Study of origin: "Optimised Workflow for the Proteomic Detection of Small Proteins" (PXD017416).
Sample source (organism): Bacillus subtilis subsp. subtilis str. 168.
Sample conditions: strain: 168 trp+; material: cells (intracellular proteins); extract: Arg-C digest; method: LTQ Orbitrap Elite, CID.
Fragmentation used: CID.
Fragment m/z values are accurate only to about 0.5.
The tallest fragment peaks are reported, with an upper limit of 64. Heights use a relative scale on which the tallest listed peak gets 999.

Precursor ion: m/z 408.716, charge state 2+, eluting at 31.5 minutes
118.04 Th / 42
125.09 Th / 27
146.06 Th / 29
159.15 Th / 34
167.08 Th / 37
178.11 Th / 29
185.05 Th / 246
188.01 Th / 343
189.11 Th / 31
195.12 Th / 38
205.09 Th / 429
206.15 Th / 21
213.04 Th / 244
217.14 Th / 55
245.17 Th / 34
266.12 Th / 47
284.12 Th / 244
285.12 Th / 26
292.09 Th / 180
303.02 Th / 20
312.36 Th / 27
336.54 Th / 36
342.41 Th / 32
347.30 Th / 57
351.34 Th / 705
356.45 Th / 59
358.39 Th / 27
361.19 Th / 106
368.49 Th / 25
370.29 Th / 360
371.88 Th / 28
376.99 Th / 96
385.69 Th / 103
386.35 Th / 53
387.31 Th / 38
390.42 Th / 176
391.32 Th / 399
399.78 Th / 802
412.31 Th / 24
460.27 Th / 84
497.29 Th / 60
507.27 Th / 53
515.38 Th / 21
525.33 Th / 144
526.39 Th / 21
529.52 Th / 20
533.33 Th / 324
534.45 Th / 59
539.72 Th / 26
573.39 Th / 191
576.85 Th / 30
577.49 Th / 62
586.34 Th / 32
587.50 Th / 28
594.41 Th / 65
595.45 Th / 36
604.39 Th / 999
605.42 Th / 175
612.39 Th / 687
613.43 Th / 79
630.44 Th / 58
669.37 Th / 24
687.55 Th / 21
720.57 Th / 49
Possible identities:
1) DPAKLSW (high, 99%)
Modifications: none
Share of listed intensity explained: 66%
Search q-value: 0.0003
From protein: Glyceraldehyde-3-phosphate dehydrogenase 1 (gapA, P09124)
Protein's organism: Bacillus subtilis
Observed mass: 815.417 Da
Identified fragments: imm. W (159.15), a2 (185.05), b2-18 (195.12), y1 (205.09), b2 (213.04), b3-18 (266.12), b3 (284.12), y2 (292.09), y6(2+) (351.34), precursor-18(2+) (399.78), b4 (412.31), a5 (497.29), b5-18 (507.27), y4-18 (515.38), b5 (525.33), b5 13C (526.39), y4 (533.33), y4 13C (534.45), y5-18 (586.34), b6-18 (594.41), y5 (604.39), y5 13C (605.42), b6 (612.39), b6 13C (613.43)